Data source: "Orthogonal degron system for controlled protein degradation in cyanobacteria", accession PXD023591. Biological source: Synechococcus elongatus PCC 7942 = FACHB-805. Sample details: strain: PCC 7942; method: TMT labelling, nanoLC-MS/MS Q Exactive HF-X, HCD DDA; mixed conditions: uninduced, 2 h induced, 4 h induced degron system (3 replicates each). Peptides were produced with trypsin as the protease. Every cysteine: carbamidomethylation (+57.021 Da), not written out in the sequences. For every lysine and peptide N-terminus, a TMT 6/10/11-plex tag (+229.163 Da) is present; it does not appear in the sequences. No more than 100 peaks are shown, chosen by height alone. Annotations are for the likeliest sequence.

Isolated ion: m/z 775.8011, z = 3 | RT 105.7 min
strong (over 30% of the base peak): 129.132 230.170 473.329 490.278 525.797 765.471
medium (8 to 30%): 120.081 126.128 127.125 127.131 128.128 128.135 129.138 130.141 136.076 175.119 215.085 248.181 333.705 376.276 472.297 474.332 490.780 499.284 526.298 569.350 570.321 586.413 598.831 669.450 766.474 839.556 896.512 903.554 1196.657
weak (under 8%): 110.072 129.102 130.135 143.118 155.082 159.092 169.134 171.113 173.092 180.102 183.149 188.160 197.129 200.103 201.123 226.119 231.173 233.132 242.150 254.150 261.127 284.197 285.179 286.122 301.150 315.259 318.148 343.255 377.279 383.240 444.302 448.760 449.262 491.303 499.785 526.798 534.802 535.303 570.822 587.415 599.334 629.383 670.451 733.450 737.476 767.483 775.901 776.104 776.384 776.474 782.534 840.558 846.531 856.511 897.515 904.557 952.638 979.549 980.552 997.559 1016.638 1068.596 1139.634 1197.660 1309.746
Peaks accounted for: reporter ion at 126.128, reporter ion at 127.125, reporter ion at 127.131, reporter ion at 128.128, reporter ion at 128.135, reporter ion at 129.132, reporter ion at 129.138, reporter ion at 130.135, reporter ion at 130.141, internal-GL-CO at 143.118, internal-TA-H2O at 155.082, internal-PV-CO at 169.134, internal-GL at 171.113, internal-TA at 173.092, internal-PV at 197.129, internal-AAG at 200.103, cleaved tag at 230.170, cleaved tag M+1 at 231.173, internal-LM[+15.9949]-CO at 233.132, internal-AGL at 242.150, internal-LM[+15.9949] at 261.127, internal-GLL at 284.197, internal-TAAG at 301.150, a1 at 315.259, internal-GLM[+15.9949] at 318.148, b1 at 343.255, y1 at 376.276, y1 M+1 at 377.279, a2 at 444.302, b2 at 472.297, y2 at 473.329, y2 M+1 at 474.332, b3 at 569.350, y3 at 586.413, y3 M+1 at 587.415, y4-CH4SO at 669.450, y4-CH4SO M+1 at 670.451, y4 at 733.450, a5 at 737.476, b5 at 765.471, b5 M+1 at 766.474, b5 M+2 at 767.483, y5-CH4SO at 782.534, y6-CH4SO at 839.556, y6-CH4SO M+1 at 840.558, y5 at 846.531, b6 at 896.512, b6 M+1 at 897.515, y6 at 903.554, y6 M+1 at 904.557, y7-CH4SO at 952.638, b7-H2O at 979.549, b7-H2O M+1 at 980.552, b7 at 997.559, y7 at 1016.638, b8 at 1068.596, b9 at 1139.634, b10 at 1196.657, b10 M+1 at 1197.660, b11 at 1309.746
Peptide: LEPPVMTAAGLLGLM[+15.9949]LPK 0.90
PTMs: oxidation on M15; Calculated mass: 2324.3617 Da; Mass error: +8.5 ppm; Intensity explained: 68%; Bond coverage: 16 of 17; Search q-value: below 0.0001; Source protein: Cell wall hydrolase/autolysin (Synpcc7942_2134, Q31LA5); Protein's organism: Synechococcus elongatus; Neutral mass: 2324.381 Da; Order not shown by the fragments: P4-V5